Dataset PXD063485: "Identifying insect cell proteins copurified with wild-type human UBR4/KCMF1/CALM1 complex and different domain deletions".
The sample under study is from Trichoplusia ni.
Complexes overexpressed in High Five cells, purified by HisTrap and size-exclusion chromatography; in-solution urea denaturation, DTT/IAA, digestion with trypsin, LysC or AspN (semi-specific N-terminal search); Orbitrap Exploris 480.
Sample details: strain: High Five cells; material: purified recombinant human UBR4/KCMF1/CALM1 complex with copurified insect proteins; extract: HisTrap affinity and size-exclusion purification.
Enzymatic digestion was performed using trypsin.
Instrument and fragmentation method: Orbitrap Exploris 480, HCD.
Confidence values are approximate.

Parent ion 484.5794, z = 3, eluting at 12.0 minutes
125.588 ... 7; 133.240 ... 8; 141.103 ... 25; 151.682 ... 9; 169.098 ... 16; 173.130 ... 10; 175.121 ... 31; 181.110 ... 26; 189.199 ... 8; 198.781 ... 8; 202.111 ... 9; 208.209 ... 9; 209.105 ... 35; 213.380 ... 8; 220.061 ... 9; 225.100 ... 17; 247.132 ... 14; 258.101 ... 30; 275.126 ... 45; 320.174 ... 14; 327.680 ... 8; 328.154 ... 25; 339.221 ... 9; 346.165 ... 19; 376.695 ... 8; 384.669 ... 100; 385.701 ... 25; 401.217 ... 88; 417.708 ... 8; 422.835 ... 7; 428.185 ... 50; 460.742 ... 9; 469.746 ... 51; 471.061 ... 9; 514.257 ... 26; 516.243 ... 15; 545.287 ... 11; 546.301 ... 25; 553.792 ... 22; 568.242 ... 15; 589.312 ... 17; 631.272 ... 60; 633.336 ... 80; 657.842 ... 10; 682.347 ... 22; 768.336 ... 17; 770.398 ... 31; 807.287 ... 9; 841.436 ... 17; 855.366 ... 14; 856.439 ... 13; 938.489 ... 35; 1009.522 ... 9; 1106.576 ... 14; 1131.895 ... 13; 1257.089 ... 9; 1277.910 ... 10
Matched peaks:
| m/z | ion |
|---|---|
| 175.121 | y1 +R |
| 546.301 | y5 |
| 633.336 | y6 +S |
| 770.398 | y7 +H |
| 385.701 | y7²⁺ |
| 841.436 | y8 +A |
| 938.489 | y9 +P |
| 469.746 | y9²⁺ |
| 1009.522 | y10 +A |
| 1106.576 | y11 +P |
| 553.792 | y11²⁺ |
| 589.312 | y12²⁺ +A |
| 657.842 | y13²⁺ +H |
| 275.126 | b2 +HH |
| 346.165 | b3 +A |
| 514.257 | b5 +PA |
| 682.347 | b7 +PA |
| 376.695 | y7-H2O²⁺ |
| 460.742 | y9-H2O²⁺ |
| 328.154 | b3-H2O |
| 247.132 | a2 |
| 141.103 | int AP-CO |
| 169.098 | int AP |
| 181.110 | int HA-CO |
| 209.105 | int HA |
| 225.100 | int HS |
Call: HHAPAPAHSNVSAR
Reliability: high, 99%
Matched intensity: 52%
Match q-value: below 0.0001